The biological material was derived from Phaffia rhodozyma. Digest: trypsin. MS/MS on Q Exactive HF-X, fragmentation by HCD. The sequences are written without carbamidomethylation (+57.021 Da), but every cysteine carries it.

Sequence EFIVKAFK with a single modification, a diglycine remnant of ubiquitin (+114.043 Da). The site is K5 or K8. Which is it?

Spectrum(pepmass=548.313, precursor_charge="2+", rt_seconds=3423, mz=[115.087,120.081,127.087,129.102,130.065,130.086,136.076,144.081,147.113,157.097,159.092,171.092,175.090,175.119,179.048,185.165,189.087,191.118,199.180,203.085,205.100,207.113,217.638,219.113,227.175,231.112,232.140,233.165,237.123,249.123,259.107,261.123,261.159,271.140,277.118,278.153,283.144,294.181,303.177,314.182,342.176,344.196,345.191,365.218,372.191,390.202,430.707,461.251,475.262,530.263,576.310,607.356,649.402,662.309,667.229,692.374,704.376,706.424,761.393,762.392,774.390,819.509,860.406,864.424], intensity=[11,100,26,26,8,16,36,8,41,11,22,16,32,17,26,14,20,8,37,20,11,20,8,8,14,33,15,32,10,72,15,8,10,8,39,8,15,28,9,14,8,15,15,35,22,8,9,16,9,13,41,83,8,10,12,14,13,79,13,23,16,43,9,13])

Localization to K5 is in line with y_1 at 147.113, y_2 at 294.181 and y_3 at 365.218; localization to K8 is not. The residue carrying it is K5: EFIVK[+114.0429]AFK.

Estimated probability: 99%
Peaks accounted for: 120.081 is F immonium, 129.102 is y_1-H2O, 130.086 is y_1-NH3, 147.113 is y_1, 191.118 is int. AF-CO, 219.113 is int. AF, 233.165 is int. FI-CO, 249.123 is a_2, 259.107 is b_2-H2O, 261.159 is int. FI, 277.118 is b_2, 294.181 is y_2, 314.182 is int. K[+114.0429]A, 365.218 is y_3, 372.191 is b_3-H2O, 390.202 is b_3, 461.251 is int. K[+114.0429]AF, 475.262 is b_7(2+), 607.356 is y_4, 706.424 is y_5, 819.509 is y_6